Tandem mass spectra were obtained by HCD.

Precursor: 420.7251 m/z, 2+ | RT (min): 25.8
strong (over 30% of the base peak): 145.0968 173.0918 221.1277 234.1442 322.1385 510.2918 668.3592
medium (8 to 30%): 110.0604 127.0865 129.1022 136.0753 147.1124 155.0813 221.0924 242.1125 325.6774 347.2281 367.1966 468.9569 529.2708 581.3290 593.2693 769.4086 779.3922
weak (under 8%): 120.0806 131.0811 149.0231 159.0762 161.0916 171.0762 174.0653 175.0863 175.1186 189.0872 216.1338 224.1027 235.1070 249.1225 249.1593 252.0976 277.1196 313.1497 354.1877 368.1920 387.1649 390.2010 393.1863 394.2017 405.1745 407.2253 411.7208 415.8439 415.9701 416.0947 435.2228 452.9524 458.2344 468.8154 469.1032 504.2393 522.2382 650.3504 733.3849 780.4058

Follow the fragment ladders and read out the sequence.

The precursor appears at m/z 420.7251 with charge 2+; its neutral mass is 839.436 Da.

Reading the y ions from the C-terminus, with water plus a proton (19.018) as the start:
y1 147.1124: +128.0946 = K
y2 234.1442: +87.0318 = S
y3 347.2281: +113.0839 = L/I
y4 510.2918: +163.0637 = Y
y5 581.3290: +71.0372 = A
y6 668.3592: +87.0302 = S
y7 769.4086: +101.0494 = T
Gap from the last y ion to MH+: 71.03 = A

Calculated mass 839.439 Da; matched peptide ATSAYISK. The masses do not tell L from I, so that choice is not read from the ladders.

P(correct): 99%
Ion assignments: y(6) = 668.3592; a(2) = 145.0968; int. SAY = 322.1385; y(2) = 234.1442; b(2) = 173.0918; y(4) = 510.2918; y(5) = 581.3290; y(3) = 347.2281; imm Y = 136.0753; y(7) = 769.4086; b(2)-H2O = 155.0813; y(1) = 147.1124; y(1)-H2O = 129.1022; y(6)-H2O^2+ = 325.6774; b(3)-H2O = 242.1125; y(2)-H2O = 216.1338; y(6)-H2O = 650.3504; int. SAYI = 435.2228; precursor-H2O^2+ = 411.7208; int. AY = 235.1070; int. SA = 159.0762; int. SA-CO = 131.0811; int. TS-H2O = 171.0762; int. TS-CO = 161.0916; b(4)-H2O = 313.1497; int. TS = 189.0872